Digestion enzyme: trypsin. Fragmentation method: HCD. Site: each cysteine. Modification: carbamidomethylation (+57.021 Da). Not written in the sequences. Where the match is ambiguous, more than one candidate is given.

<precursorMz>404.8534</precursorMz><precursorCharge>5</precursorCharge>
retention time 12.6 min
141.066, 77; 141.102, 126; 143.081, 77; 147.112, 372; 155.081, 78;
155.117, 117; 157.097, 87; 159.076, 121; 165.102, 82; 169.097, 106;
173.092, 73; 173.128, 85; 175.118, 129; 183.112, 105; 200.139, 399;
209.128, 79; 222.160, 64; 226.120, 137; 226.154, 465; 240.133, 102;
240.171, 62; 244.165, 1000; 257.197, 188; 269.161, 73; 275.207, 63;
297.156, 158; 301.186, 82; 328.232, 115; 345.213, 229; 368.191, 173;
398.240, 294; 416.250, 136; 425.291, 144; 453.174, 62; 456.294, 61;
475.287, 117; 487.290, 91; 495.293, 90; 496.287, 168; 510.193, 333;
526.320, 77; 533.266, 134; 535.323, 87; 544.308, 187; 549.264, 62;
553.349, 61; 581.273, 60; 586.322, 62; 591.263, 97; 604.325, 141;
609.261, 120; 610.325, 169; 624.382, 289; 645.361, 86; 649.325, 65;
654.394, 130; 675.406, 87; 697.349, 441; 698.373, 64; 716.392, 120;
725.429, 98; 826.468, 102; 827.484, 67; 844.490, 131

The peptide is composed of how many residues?
21 residues long.

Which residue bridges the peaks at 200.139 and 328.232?
The spacing comes out at 128.093. That corresponds to lysine (K), residue mass 128.095.

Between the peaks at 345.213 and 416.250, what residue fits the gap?
It works out to 71.037, which fits alanine (A) (residue mass 71.037).

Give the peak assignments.
y1 (147.112), y2 (244.165), y3 (345.213), y4 (416.250), y5 (487.290), y6 (544.308), y7 (645.361), y8 (716.392), y9 (844.490), y11^2+ (535.323), b2 (200.139), b3 (328.232), b4 (425.291), b6 (553.349), b7 (624.382), y2-H2O (226.154), y4-H2O (398.240), y11-H2O^2+ (526.320), b2-NH3 (183.112), internal TG-H2O (141.066), internal PA-CO (141.102), internal AA (143.081), internal AT-H2O (155.081), internal TG (159.076), internal PA (169.097), internal AT (173.092), internal PAG (226.120), internal KK (257.197), internal PAGA (297.156), internal KAT (301.186), internal PAGAA (368.191), internal PAGAAK (496.287)

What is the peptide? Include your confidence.
* AKKPAGAAKKPKKATGAATPK (99%)

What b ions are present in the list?
b2, b3, b4, b6 and b7.

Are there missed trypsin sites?
Cleavage was missed after K2, K9, K12 and K13, for a total of 4.

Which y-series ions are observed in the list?
y1, y2, y3, y4, y5, y6, y7, y8, y9 and y11.